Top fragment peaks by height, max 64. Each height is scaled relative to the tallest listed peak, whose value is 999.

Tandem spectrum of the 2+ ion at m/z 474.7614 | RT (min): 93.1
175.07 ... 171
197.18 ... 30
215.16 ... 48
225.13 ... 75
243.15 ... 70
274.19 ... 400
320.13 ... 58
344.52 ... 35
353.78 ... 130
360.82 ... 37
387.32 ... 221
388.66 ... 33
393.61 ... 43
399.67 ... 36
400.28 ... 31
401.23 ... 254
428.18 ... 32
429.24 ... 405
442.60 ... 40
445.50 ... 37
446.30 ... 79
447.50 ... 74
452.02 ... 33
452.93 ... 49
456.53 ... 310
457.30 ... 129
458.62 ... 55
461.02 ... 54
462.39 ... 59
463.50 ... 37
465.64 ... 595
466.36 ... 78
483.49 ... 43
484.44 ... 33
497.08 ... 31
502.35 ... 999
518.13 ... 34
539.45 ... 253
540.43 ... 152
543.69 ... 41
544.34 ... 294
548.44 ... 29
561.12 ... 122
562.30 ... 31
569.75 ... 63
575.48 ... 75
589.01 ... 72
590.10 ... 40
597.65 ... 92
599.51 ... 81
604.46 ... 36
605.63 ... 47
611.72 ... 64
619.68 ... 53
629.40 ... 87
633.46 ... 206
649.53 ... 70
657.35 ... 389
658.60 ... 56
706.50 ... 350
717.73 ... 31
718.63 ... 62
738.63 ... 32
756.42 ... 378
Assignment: ELGFDIVR
Match confidence: near certain, 99%
Modified residues: none
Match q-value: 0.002
Organism: Staphylococcus aureus
Annotated peaks:
| m/z | ion |
|---|---|
| 175.07 | y_1 |
| 215.16 | a_2 |
| 225.13 | b_2-H2O |
| 243.15 | b_2 |
| 274.19 | y_2 |
| 353.78 | y_6^2 |
| 387.32 | y_3 |
| 401.23 | y_7-H2O^2 |
| 429.24 | b_4-H2O |
| 465.64 | prec-H2O^2 |
| 502.35 | y_4 |
| 544.34 | b_5-H2O |
| 562.30 | b_5 |
| 657.35 | b_6-H2O |
| 706.50 | y_6 |
| 756.42 | b_7-H2O |

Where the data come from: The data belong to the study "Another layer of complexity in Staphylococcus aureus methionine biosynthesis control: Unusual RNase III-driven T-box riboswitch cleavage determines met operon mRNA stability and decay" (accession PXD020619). Sample species: Staphylococcus aureus subsp. aureus str. Newman. Cleaved with trypsin. Fragmentation by CID. Fragment masses are of low resolution, good to about 0.5 m/z.